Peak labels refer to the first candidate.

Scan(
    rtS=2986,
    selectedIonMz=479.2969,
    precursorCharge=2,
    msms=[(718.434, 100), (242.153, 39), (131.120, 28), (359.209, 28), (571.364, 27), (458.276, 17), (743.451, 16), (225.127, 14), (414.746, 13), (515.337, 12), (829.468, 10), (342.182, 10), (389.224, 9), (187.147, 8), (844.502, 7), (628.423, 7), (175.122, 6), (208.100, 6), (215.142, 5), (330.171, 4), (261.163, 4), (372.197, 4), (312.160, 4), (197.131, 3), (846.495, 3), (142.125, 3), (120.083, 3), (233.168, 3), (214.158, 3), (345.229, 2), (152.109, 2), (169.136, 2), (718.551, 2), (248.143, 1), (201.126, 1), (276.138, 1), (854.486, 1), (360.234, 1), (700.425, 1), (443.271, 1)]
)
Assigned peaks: 175.122 y1 +R | 345.229 y3 +GL | 515.337 y5 +GL | 628.423 y6 +L | 743.451 y7 +D | 844.502 y8 +T | 215.142 b2 +LT | 330.171 b3 +D | 197.131 b2-H2O | 312.160 b3-H2O | 187.147 a2
Interpretation: LTDLGLGLR
Estimated confidence: very high, 99%
Lower-ranked matches: none
Modifications: none
Calculated mass: 956.5655 Da
Precursor mass error: +14.4 ppm
Matched intensity: 18%
Cleavages seen: 6 of 8
Neutral mass: 956.579 Da
Stretches of unproven order: G5-L6, G7-L8
Likely interfering peptide: LQFLVPSR, 2+, precursor 480.29. Ions: 242.153 b2 | 359.209 y3 | 389.224 b3 | 458.276 y4 | 571.364 y5 | 718.434 y6 | 846.495 y7

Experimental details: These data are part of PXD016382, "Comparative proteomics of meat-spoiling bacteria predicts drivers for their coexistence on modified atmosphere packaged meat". Recorded for this sample: material: bacterial cells; medium: meat simulation medium; time: exponential growth phase. Proteins were subjected to digestion with trypsin. Acquired on Q Exactive HF-X with HCD.